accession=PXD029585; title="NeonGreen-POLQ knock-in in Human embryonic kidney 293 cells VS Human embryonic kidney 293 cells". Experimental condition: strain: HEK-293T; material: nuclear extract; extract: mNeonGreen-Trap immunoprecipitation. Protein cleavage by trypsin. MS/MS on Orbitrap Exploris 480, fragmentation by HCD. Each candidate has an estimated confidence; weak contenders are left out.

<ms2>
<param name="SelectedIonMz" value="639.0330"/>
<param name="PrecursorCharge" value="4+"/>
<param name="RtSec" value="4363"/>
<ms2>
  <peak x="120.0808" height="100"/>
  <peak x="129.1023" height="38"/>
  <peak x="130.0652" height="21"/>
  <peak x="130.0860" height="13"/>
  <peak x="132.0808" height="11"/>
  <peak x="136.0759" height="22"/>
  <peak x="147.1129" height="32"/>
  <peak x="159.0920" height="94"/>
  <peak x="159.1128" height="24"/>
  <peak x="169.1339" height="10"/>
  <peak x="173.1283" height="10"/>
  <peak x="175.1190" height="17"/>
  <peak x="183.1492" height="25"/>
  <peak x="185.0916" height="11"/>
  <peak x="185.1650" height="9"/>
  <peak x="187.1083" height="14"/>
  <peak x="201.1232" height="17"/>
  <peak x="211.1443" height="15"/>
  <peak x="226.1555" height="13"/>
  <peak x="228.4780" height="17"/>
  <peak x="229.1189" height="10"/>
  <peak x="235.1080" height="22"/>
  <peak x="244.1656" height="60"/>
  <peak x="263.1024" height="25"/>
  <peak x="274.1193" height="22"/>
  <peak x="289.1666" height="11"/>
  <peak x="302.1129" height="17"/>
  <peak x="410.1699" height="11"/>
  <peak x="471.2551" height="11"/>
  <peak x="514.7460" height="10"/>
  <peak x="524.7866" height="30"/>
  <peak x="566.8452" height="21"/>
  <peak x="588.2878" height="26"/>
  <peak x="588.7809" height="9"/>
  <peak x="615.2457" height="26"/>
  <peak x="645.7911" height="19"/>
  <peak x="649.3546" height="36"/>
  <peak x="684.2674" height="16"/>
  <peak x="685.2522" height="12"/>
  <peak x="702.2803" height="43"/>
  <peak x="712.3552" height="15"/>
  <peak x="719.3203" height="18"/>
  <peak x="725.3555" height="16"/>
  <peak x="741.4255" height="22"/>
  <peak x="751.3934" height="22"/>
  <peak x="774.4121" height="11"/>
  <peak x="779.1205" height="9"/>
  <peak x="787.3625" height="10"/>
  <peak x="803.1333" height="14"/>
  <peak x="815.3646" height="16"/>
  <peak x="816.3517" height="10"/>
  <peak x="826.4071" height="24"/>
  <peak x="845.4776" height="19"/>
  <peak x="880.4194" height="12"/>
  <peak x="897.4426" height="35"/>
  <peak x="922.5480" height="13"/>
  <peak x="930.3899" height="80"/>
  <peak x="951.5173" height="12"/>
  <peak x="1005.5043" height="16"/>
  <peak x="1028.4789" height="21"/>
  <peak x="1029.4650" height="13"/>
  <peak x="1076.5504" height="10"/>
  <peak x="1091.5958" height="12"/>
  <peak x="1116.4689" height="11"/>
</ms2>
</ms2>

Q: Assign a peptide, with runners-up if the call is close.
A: NNRDDSLDWFDFMATHQSEPK
Probability correct: 0.99

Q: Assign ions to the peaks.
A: 120.0808 -> imm(F), 159.0920 -> imm(W), 930.3899 -> b8, 244.1656 -> y2, 702.2803 -> b6, 129.1023 -> y1-H2O, 897.4426 -> y8, 147.1129 -> y1, 615.2457 -> b5, 263.1024 -> FD internal, 826.4071 -> y7, 235.1080 -> FD-CO internal, 274.1193 -> DW-CO internal, 1028.4789 -> y9, 645.7911 -> y11 2+, 719.3203 -> y12 2+, 302.1129 -> DW internal, 201.1232 -> SL internal, 725.3555 -> y6, 815.3646 -> b7, 684.2674 -> b6-H2O, 187.1083 -> y3 2+, 226.1555 -> y2-H2O, 130.0860 -> y1-NH3, 880.4194 -> y8-NH3, 685.2522 -> b6-NH3, 1116.4689 -> b9, 410.1699 -> FDF internal, 229.1189 -> LD internal, 173.1283 -> SL-CO internal, 514.7460 -> y9 2+

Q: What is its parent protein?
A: DNA helicase MCM9 (MCM9, Q9NXL9), residues 736 to 756.